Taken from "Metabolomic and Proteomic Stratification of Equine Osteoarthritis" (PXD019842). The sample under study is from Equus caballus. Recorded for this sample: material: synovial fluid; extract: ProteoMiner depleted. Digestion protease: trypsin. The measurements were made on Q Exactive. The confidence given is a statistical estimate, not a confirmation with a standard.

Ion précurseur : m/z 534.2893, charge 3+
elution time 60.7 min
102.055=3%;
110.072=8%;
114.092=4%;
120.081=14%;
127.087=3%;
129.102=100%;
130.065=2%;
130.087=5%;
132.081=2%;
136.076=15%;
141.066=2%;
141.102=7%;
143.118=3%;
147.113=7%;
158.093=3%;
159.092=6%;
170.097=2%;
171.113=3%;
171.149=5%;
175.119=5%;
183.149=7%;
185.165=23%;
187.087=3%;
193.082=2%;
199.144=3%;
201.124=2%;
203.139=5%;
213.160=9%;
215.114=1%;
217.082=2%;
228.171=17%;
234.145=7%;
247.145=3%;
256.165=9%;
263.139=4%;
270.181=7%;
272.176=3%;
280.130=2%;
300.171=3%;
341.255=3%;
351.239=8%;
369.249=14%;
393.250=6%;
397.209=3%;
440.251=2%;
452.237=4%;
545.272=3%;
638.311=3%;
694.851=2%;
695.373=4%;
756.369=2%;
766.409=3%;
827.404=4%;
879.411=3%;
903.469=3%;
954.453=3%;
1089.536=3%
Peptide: LVLWGEHAGQLYSK
Match confidence: 99%
Formula: C75H113N19O20; Calculated monoisotopic mass: 1599.8409 Da; Mass error: +3.2 ppm; Intensity explained: 54%; Protein: Apolipoprotein B (APOB, A0A3Q2HRX3); Protein's organism: Equus caballus; Neutral mass: 1599.846 Da; Residues whose order the peaks leave open: L1-V2, G5-E6, G9-L11
Marked peaks:
129.102	y1-H2O
185.165	a2
136.076	imm(Y)
213.160	b2
110.072	imm(H)
147.113	y1
234.145	y2
159.092	imm(W)
130.087	y1-NH3
452.237	y8²⁺
695.373	y6
545.272	y10²⁺
102.055	imm(E)
766.409	y7
638.311	y11²⁺
397.209	y3
1089.536	y10
903.469	y8
694.851	y12²⁺